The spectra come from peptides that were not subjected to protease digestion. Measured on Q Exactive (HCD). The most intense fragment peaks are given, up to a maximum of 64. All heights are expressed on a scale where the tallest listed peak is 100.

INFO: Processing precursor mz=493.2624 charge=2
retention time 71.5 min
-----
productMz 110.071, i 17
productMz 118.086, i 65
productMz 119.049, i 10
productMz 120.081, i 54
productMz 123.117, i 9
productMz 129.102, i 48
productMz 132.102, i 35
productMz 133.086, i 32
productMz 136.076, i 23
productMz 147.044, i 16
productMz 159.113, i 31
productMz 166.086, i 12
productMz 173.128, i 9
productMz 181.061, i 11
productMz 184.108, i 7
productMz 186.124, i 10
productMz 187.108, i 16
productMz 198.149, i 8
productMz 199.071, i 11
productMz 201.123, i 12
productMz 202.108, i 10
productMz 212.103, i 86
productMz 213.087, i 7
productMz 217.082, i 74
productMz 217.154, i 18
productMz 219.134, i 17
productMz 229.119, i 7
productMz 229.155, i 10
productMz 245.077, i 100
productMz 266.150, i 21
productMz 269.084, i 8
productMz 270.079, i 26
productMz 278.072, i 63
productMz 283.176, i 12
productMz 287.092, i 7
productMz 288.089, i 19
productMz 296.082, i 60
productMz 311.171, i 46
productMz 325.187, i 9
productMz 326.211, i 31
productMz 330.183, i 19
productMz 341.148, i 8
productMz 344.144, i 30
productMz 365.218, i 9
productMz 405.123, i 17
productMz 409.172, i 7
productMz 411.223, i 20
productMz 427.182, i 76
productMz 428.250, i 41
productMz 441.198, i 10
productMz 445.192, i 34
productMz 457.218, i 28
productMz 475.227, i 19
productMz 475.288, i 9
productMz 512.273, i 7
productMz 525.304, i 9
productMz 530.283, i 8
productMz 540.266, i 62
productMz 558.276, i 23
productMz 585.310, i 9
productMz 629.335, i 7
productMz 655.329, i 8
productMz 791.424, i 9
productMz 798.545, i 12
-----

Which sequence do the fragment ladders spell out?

The precursor ion at m/z 493.2624 carries charge 2+, so its neutral mass is 984.510 Da.

The y series goes from the C-terminus, and its starting value is water plus a proton (19.018):
y1 118.086: +99.068 = V
y2 217.154: +99.068 = V
y4 428.250: +211.096 = a mass that would fit N + P
The whole peptide (MH+) lies 557.27 above the last y ion, matching a gap that this step does not resolve

Starting from a proton (1.007), the b series reads from the N-terminus:
b2 245.077: +244.070 = a mass that would fit D + E, or M(+15.99) + P
b3 344.144: +99.067 = V
b4 445.192: +101.048 = T
b5 558.276: +113.084 = L/I
b6 655.329: +97.053 = P
MH+ minus water minus the last b ion: 312.18 = a gap that this step does not resolve

From b 655.329, y 217.154 and the neutral mass: 114.04 = N

What the steps support is <gap 244.070>VTLPNVV; they leave the rest open. Mass does not tell L from I, so L stands for either.

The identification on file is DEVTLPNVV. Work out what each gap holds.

244.070: DE, 244.070 by calculation
The whole peptide comes to 984.513 Da, against 984.510 measured.

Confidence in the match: 0.99
Peak annotations:
118.086: y1
217.082: a2
217.154: y2
245.077: b2
311.171: internal-PNV
325.187: internal-LPN
344.144: b3
411.223: y4-NH3
427.182: b4-H2O
428.250: y4
445.192: b4
530.283: a5
540.266: b5-H2O
558.276: b5
655.329: b6